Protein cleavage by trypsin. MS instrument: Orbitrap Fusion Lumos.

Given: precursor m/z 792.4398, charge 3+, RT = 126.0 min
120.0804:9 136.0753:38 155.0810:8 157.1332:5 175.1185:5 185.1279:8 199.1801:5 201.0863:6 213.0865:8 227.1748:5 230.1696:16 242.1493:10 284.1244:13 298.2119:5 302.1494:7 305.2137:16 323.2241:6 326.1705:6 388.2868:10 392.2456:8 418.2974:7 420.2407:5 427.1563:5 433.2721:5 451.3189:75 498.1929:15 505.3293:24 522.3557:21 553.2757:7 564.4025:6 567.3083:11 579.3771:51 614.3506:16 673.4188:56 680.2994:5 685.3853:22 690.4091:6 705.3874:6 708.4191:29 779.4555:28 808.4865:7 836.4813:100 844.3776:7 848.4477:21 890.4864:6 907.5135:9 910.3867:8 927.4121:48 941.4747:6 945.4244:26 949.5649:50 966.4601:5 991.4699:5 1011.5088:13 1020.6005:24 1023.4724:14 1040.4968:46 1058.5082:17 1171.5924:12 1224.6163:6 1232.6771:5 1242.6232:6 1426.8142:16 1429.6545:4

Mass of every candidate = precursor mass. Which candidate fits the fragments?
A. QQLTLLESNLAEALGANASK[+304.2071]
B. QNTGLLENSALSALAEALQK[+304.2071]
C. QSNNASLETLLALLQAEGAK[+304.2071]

Answer: C (QSNNASLETLLALLQAEGAK[+304.2071]). In terms of matched b and y ions, the counts are 1 for A, 2 for B and 12 for C.

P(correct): 0.99
What each peak is:
  451.32 y1+
  579.38 y3+
  927.41 b9-H2O+
  1040.50 b10-H2O+
  708.42 y4+
  779.46 y5+
  945.42 b9+
  505.33 y2-NH3+
  1020.60 y7+
  522.36 y2+
  1058.51 b10+
  305.21 intact tag
  498.19 b5-NH3+
  1171.59 b11+
  242.15 internal LQ
  907.51 y6+
  185.13 internal LA
  844.38 b8+
  1224.62 b12-H2O+
  1242.62 b12+
  890.49 y6-NH3+
  201.09 internal AE
  690.41 y4-H2O+
  427.16 b4-NH3+
  227.17 internal LL
  199.18 internal LL-CO
  298.21 internal LLA
  157.13 internal LA-CO